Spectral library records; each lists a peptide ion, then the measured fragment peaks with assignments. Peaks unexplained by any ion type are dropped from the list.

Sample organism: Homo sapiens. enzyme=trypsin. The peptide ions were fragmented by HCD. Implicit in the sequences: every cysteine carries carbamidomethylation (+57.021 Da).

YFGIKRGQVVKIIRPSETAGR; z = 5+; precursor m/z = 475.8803
• 120.0811 | 39 immonium F
• 136.0758 | 100 immonium Y
• 158.0922 | 2 y1-NH3
• 175.1192 | 9 y1
• 232.1402 | 2 y2
• 283.1443 | 37 a2
• 303.1771 | 5 y3
• 311.1378 | 4 b2
• 404.2265 | 7 y4
• 409.9112 | 2 y11³⁺
• 437.2314 | 4 y8²⁺
• 472.4768 | 3 precursor-NH3⁵⁺
• 472.6754 | 2 precursor-NH3⁵⁺ 13C
• 493.7718 | 24 y9²⁺
• 525.3013 | 2 b9²⁺
• 550.3160 | 56 y10²⁺
• 589.6813 | 2 y16³⁺
• 614.3632 | 52 y11²⁺
• 632.3817 | 18 y17³⁺
• 663.8958 | 14 y12²⁺
• 670.0747 | 8 y18³⁺
• 689.0852 | 16 y19³⁺
• 713.4358 | 2 y13²⁺
• 715.4264 | 7 b19³⁺
• 717.3530 | 10 y7
Match probability: 99%